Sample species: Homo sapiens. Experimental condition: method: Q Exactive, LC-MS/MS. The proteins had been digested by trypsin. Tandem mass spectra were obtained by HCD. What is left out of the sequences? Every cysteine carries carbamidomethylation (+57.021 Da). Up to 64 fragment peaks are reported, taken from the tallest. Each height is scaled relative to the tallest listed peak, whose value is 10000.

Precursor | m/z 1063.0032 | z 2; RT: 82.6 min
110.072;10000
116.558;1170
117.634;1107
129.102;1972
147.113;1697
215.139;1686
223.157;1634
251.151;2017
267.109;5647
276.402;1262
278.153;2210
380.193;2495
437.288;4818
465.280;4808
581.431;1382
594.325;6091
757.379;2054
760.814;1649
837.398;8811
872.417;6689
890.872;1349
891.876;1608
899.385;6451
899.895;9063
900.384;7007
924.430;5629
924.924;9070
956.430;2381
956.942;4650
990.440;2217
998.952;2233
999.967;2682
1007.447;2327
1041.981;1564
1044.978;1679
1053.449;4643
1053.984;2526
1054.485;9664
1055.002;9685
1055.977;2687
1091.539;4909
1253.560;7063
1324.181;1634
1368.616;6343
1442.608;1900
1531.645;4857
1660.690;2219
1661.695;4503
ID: ITIHEYDSITDSSRNDMK (confidence 99%)
PTMs: none; Elemental formula: C88H141N25O34S; Calculated monoisotopic mass: 2123.9793 Da; Mass error: +5.9 ppm; Explained intensity: 69%; Species: Homo sapiens; Observed mass: 2123.992 Da
Marked peaks:
110.072	imm(H)
129.102	y1-H2O
147.113	y1
215.139	b2
223.157	internal IH-CO
251.151	internal IH
267.109	internal HE
278.153	y2
380.193	internal IHE
437.288	a4
465.280	b4
594.325	b5
757.379	b6
837.398	y7
872.417	b7
890.872	y15-NH3²⁺
899.385	y15²⁺
899.895	y15²⁺ iso1
924.430	b16²⁺
924.924	b16²⁺ iso1
1053.449	y9
1053.984	prec-H2O²⁺
1054.485	prec-NH3²⁺
1253.560	y11
1368.616	y12
1531.645	y13
1660.690	y14